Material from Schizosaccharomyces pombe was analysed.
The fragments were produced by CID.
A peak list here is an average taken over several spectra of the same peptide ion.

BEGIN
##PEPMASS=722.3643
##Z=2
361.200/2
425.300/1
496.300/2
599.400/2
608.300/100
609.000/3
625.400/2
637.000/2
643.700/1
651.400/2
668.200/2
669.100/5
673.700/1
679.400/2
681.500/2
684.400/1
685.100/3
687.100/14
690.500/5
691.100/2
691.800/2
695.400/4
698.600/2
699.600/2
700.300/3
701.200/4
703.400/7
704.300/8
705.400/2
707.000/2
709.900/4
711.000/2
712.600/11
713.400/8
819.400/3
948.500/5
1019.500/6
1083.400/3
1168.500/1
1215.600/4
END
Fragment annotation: y11^2 at 608.300, y7 at 819.400, y9 at 1019.500, y11 at 1215.600
ID: DIPVAEDDDITLK
Probability: 90%
Chemical formula: C62H102N14O25
Theoretical neutral mass: 1442.7141 Da